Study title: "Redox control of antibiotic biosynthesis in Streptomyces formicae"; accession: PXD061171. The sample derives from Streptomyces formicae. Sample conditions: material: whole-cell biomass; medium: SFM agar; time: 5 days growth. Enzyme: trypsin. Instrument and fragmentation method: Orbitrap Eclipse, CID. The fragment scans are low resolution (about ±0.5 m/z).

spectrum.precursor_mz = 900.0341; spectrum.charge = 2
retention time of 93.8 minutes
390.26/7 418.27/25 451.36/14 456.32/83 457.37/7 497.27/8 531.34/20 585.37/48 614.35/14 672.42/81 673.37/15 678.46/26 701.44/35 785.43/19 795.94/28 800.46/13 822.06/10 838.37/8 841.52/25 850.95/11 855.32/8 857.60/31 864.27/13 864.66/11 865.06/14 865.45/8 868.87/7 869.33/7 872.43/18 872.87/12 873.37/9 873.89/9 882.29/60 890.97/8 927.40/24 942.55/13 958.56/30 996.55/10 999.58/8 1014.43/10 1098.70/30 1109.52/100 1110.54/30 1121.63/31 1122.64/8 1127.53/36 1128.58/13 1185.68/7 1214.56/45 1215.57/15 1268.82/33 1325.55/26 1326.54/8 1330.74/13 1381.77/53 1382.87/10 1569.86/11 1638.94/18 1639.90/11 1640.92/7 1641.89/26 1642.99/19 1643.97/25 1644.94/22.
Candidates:
- [TMTpro]-ILFYTGVSYK[TMTpro]: almost certain, 99%
Modified residues: a TMTpro tag on the N-terminus and a TMTpro tag on K10 | Calculated monoisotopic mass: 1798.0526 Da | Explained intensity: 32% | Bonds covered: 9 of 9 | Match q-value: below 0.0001 | Source protein: Elongation factor G (fusA, A0ABY3WDV1) | Location: 31-40
Fragment ions:
390.26/7 [a1] 418.27/25 [b1] 451.36/14 [y1] 456.32/83 [?] 457.37/7 [?] 497.27/8 [?] 531.34/20 [b2] 585.37/48 [?] 614.35/14 [y2] 672.42/81 [?] 673.37/15 [?] 678.46/26 [b3] 701.44/35 [y3] 785.43/19 [?] 795.94/28 [?] 800.46/13 [y4] 822.06/10 [?] 838.37/8 [?] 841.52/25 [b4] 850.95/11 [?] 855.32/8 [?] 857.60/31 [y5] 864.27/13 [?] 864.66/11 [?] 865.06/14 [?] 865.45/8 [?] 868.87/7 [?] 869.33/7 [?] 872.43/18 [?] 872.87/12 [?] 873.37/9 [?] 873.89/9 [?] 882.29/60 [?] 890.97/8 [parent-H2O 2+] 927.40/24 [?] 942.55/13 [b5] 958.56/30 [y6] 996.55/10 [?] 999.58/8 [b6] 1014.43/10 [?] 1098.70/30 [b7] 1109.52/100 [?] 1110.54/30 [?] 1121.63/31 [y7] 1122.64/8 [y7 M+1] 1127.53/36 [?] 1128.58/13 [?] 1185.68/7 [b8] 1214.56/45 [?] 1215.57/15 [?] 1268.82/33 [y8] 1325.55/26 [?] 1326.54/8 [?] 1330.74/13 [b9-H2O] 1381.77/53 [y9] 1382.87/10 [y9 M+1] 1569.86/11 [?] 1638.94/18 [?] 1639.90/11 [?] 1640.92/7 [?] 1641.89/26 [?] 1642.99/19 [?] 1643.97/25 [?] 1644.94/22 [?].